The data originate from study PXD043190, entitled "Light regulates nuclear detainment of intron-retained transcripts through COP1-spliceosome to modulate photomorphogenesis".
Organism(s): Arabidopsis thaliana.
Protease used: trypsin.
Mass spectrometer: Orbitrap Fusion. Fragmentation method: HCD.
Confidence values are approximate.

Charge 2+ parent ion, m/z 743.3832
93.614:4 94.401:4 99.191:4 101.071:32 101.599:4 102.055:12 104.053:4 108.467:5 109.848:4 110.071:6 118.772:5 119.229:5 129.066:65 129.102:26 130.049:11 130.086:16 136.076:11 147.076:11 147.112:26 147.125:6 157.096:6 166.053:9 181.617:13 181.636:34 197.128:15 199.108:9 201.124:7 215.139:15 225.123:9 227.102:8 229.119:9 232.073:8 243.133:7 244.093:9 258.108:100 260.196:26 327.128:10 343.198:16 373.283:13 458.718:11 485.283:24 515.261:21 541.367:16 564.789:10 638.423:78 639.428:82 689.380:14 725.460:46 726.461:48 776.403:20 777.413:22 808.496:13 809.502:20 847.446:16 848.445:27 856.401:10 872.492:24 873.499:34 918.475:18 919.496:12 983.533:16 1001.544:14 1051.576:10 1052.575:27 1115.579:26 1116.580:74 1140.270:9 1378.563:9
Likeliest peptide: GAEIDQM(+15.99)SPPALLK (0.99)
Modifications: oxidation on M7; Calculated monoisotopic mass: 1484.7545 Da; Bond coverage: 10 of 13; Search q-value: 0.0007; Termini: one end was not made by the enzyme; Residues whose order the peaks leave open: G1-A2, D5-Q6, P10-A11
Labelled peaks: 147.11 [y(1)] | 260.20 [y(2)] | 373.28 [y(3)] | 541.37 [y(5)] | 638.42 [y(6)] | 725.46 [y(7)] | 872.49 [y(8)] | 1115.58 [y(10)] | 129.07 [b(2)] | 258.11 [b(3)] | 129.10 [y(1)-18] | 130.09 [y(1)-17] | 808.50 [y(8)-64] | 983.53 [y(9)-17] | 1051.58 [y(10)-64] | 101.07 [a(2)] | 102.06 [imm E] | 104.05 [imm M]